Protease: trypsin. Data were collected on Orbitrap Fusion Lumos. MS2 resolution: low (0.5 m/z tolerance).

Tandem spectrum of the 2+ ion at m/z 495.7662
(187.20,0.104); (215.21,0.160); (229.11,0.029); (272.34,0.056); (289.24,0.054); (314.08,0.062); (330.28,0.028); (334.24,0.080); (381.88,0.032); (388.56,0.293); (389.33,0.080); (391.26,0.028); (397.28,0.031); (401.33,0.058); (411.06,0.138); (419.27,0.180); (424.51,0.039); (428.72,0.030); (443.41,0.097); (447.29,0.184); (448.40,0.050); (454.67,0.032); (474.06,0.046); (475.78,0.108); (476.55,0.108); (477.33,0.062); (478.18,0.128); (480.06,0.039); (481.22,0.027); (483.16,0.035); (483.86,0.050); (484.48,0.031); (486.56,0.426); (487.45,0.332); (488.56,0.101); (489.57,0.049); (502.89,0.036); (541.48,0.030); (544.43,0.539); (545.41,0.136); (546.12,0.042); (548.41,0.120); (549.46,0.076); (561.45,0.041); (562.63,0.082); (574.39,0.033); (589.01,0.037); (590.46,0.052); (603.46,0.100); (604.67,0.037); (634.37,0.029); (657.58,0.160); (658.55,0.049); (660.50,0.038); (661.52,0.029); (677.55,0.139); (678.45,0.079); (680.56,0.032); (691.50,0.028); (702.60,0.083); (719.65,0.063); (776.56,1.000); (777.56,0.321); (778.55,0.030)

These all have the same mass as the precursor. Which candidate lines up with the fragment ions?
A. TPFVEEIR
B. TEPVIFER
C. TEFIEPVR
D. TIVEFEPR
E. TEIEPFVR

(D)
The b and y ions that match come to 2 for A, 0 for B, 0 for C, 11 for D and 0 for E.

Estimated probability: 99%
Peaks accounted for: {"y2 +PR": 272.34, "y3 +E": 401.33, "y4 +F": 548.41, "y5 +E": 677.55, "y6 +V": 776.56, "b2 +TI": 215.21, "b4 +VE": 443.41, "b5 +F": 590.46, "y5-NH3": 660.50, "a2": 187.20, "a6": 691.50, "p-H2O++": 486.56, "y5 iso1": 678.45, "y6 iso1": 777.56}